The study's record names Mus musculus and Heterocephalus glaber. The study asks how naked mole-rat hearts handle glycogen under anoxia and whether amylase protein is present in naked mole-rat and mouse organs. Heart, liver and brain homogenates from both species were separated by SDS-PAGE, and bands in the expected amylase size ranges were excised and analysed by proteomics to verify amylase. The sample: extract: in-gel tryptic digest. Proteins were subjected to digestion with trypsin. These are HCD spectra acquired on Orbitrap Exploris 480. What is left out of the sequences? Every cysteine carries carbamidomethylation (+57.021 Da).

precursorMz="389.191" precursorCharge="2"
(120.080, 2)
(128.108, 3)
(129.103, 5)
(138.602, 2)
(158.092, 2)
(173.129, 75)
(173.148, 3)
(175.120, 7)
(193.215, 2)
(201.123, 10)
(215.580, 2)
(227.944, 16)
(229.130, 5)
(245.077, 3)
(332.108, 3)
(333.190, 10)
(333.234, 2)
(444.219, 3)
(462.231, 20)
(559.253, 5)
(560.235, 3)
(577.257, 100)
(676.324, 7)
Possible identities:
#1 TVDESAR (very strong)
Modified residues: none
Calculated mass: 776.3664 Da
Intensity explained: 87%
Bond coverage: 5 of 6
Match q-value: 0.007
Annotation:
* 158.092 = y1-NH3
* 173.129 = a2
* 175.120 = y1
* 201.123 = b2
* 229.130 = y2-NH3
* 245.077 = int DE
* 332.108 = int DES
* 333.190 = y3
* 444.219 = y4-H2O
* 462.231 = y4
* 559.253 = y5-H2O
* 560.235 = y5-NH3
* 577.257 = y5
* 676.324 = y6